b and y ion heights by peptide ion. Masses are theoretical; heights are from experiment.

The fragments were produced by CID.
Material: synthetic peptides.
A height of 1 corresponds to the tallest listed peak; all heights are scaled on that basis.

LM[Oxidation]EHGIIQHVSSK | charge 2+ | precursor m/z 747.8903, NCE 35
261.127:0.12 [b2]
321.177:0.38 [y3]
390.169:0.06 [b3]
420.245:0.31 [y4]
469.742:0.12 [b8 2+]
527.228:0.38 [b4]
538.271:0.50 [b9 2+]
553.309:0.38 [y10 2+]
557.304:0.44 [y5]
584.250:0.19 [b5]
587.805:0.31 [b10 2+]
617.831:0.25 [y11 2+]
631.322:0.38 [b11 2+]
674.838:0.31 [b12 2+]
685.363:0.69 [y6]
691.348:0.25 [y12 2+]
697.334:0.69 [b6]
798.447:0.69 [y7]
810.418:0.31 [b7]
911.531:0.12 [y8]
938.476:0.44 [b8]
968.552:1.00 [y9]
1075.535:0.38 [b9]
1105.611:0.38 [y10]
1174.604:0.75 [b10]
1234.654:0.19 [y11]
1261.636:0.12 [b11]

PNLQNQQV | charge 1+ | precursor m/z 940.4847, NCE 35
325.187:0.13 [b3]
374.203:0.02 [y3]
453.246:0.53 [b4]
488.246:0.20 [y4]
567.289:0.31 [b5]
616.305:0.17 [y5]
695.347:0.76 [b6]
729.389:0.29 [y6]
823.406:1.00 [b7]
843.432:0.09 [y7]

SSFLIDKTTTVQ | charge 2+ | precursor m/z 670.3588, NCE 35
246.145:0.08 [y2]
322.140:0.08 [b3]
347.193:0.05 [y3]
435.224:0.17 [b4]
448.240:0.05 [y4]
547.790:0.03 [b10 2+]
548.308:0.28 [b5]
549.288:0.11 [y5]
583.327:0.17 [y10 2+]
597.324:0.15 [b11 2+]
626.843:0.01 [y11 2+]
677.383:0.06 [y6]
791.430:0.07 [b7]
792.410:0.54 [y7]
892.477:0.09 [b8]
905.494:0.34 [y8]
993.525:0.19 [b9]
1018.578:0.08 [y9]
1094.573:0.23 [b10]
1193.641:1.00 [b11]

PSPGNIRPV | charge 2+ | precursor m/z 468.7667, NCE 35
185.092:0.10 [b2]
215.139:0.04 [y2]
371.240:0.03 [y3]
376.724:1.00 [y7 2+]
410.227:0.23 [b8 2+]
420.240:0.09 [y8 2+]
453.209:0.02 [b5]
484.324:0.02 [y4]
598.367:0.01 [y5]
655.389:0.02 [y6]
722.394:0.02 [b7]
752.441:0.38 [y7]
819.447:0.02 [b8]
839.473:0.02 [y8]

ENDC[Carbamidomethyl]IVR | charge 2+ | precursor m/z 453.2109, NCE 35
175.119:0.29 [y1]
244.093:0.02 [b2]
274.187:1.00 [y2]
331.668:0.08 [y5 2+]
359.120:0.02 [b3]
387.271:0.31 [y3]
388.690:0.06 [y6 2+]
519.150:0.02 [b4]
547.302:0.11 [y4]
632.234:0.05 [b5]
662.329:0.13 [y5]
731.303:0.02 [b6]
776.372:0.01 [y6]

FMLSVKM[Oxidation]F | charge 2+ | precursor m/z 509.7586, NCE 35
166.086:0.06 [y1]
279.116:0.47 [b2]
313.122:0.08 [y2]
314.162:0.10 [y5 2+]
353.701:0.02 [b6 2+]
370.704:0.04 [y6 2+]
392.200:0.19 [b3]
427.219:0.11 [b7 2+]
436.224:0.04 [y7 2+]
441.217:0.18 [y3]
479.232:0.28 [b4]
540.285:0.13 [y4]
578.301:0.07 [b5]
627.317:0.47 [y5]
706.396:0.48 [b6]
740.401:1.00 [y6]
853.431:0.12 [b7]
871.442:0.04 [y7]

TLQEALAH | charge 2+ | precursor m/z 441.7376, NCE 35
156.077:0.02 [y1]
215.139:0.38 [b2]
227.114:0.08 [y2]
334.672:0.55 [y6 2+]
340.198:0.09 [y3]
343.198:0.09 [b3]
391.214:0.03 [y7 2+]
411.235:0.13 [y4]
472.240:0.05 [b4]
540.278:0.30 [y5]
543.277:0.04 [b5]
656.361:0.03 [b6]
668.336:1.00 [y6]
727.398:0.01 [b7]

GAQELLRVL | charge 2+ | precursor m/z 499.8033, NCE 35
231.170:0.29 [y2]
257.124:0.06 [b3]
371.745:0.01 [y6 2+]
384.722:0.59 [b7 2+]
386.167:0.11 [b4]
387.271:0.58 [y3]
434.256:1.00 [b8 2+]
435.774:0.36 [y7 2+]
471.293:0.11 [y8 2+]
612.335:0.38 [b6]
613.440:0.32 [y5]
742.482:0.18 [y6]
768.436:0.76 [b7]
867.505:0.50 [b8]
870.541:0.02 [y7]

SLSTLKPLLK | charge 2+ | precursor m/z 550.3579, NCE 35
201.123:0.11 [b2]
260.197:0.04 [y2]
288.155:0.03 [b3]
356.260:0.01 [y6 2+]
389.203:0.02 [b4]
406.784:0.10 [y7 2+]
450.300:1.00 [y8 2+]
470.334:0.24 [y4]
502.287:0.05 [b5]
506.842:0.07 [y9 2+]
598.429:0.24 [y5]
630.382:0.01 [b6]
711.513:0.15 [y6]
812.560:0.17 [y7]
840.519:0.05 [b8]
899.592:0.40 [y8]
953.603:0.17 [b9]